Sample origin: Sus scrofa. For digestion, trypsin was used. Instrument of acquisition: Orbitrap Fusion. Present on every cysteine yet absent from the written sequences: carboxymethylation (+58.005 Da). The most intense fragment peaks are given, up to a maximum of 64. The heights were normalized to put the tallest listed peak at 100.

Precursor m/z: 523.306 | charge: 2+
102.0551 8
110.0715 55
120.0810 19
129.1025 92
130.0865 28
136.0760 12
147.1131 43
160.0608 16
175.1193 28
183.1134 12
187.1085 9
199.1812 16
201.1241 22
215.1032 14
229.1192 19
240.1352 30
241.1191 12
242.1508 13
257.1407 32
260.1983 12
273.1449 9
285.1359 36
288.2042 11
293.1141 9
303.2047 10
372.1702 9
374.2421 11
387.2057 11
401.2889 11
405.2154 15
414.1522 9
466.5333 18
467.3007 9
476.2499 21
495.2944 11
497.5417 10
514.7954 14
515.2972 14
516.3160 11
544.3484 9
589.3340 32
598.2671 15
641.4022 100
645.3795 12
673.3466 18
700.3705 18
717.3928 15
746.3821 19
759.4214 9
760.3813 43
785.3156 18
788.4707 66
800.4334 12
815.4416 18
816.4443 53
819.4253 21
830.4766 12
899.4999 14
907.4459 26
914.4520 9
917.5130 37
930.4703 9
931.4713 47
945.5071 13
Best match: KEFPGLAGVK 0.99
Modifications: none
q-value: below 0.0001
Residues the ladder does not order: G5-L6
Matched peaks: 102.0551 = immonium E, 120.0810 = immonium F, 129.1025 = y1-H2O+, 130.0865 = y1-NH3+, 147.1131 = y1+, 240.1352 = b2-H2O+, 241.1191 = b2-NH3+, 242.1508 = int(GLA), 303.2047 = y3+, 374.2421 = y4+, 387.2057 = b3-H2O+, 405.2154 = b3+, 495.2944 = int(PGLAGV), 514.7954 = precursor-NH3++, 515.2972 = precursor-NH3++ M+1, 544.3484 = y6+, 641.4022 = y7+, 788.4707 = y8+, 800.4334 = b8+, 899.4999 = b9+, 917.5130 = y9+
Probable co-eluting peptide: LDGNQDLIR (2+, m/z 522.28): 175.1193 = y1+, 229.1192 = b2+, 288.2042 = y2+, 401.2889 = y3+, 516.3160 = y4+, 815.4416 = y7+, 930.4703 = y8+